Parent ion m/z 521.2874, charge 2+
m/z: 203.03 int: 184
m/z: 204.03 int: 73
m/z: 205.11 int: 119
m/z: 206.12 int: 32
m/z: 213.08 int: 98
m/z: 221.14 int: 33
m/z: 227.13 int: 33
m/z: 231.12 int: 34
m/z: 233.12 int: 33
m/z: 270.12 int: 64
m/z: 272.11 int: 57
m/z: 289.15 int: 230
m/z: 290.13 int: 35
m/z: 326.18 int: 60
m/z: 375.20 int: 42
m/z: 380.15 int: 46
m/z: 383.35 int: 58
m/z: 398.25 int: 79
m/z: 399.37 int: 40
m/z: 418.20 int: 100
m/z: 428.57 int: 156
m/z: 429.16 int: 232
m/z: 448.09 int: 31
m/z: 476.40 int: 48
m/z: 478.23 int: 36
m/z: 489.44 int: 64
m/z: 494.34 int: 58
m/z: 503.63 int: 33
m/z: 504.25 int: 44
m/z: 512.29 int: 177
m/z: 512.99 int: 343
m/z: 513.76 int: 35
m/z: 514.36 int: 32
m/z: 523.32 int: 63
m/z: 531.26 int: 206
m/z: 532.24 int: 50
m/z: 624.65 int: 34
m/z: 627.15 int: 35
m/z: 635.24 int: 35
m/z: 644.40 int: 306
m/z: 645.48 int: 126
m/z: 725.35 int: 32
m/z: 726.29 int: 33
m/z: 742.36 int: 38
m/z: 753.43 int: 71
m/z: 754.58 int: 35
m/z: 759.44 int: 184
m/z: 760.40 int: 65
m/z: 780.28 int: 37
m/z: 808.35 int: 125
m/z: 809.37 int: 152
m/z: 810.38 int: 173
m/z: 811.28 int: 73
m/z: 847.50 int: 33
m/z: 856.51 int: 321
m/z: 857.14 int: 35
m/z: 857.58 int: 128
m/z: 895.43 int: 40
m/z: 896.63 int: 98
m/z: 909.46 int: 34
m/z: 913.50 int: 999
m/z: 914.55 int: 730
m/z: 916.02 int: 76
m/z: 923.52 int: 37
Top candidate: KGPDLLENR
Confidence: confident
Mods: none; Molecular formula: C44H76N14O15; Calculated monoisotopic mass: 1040.5615 Da; Mass error: -1.2 ppm; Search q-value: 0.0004; Neutral mass: 1040.560 Da
Matched peaks: y(2) +NR (289.15); y(3) +E (418.20); y(4) +L (531.26); y(5) +L (644.40); y(6) +D (759.44); y(7) +P (856.51); y(8) +G (913.50); b(4) (398.25); b(7) +LLE (753.43); y(4)-NH3 (514.36); y(6)-NH3 (742.36); y(8)-H2O (895.43); b(5)-NH3 (494.34); precursor-H2O(2+) (512.29); y(4) 13C (532.24); y(5) 13C (645.48); b(7) 13C (754.58); y(6) 13C (760.40); y(8) 13C (914.55)

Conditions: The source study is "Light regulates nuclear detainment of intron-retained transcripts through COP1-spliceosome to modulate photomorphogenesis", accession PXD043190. In terms of species, the sample is from Arabidopsis thaliana. Sample conditions: genotype: DCS6 overexpression (YFP tag); treatment: immunoprecipitation bait DCS6 (YFP tag). The protein sample was treated with trypsin for digestion. Acquisition: HCD on Orbitrap Fusion. Fragment tolerance: 0.5 m/z.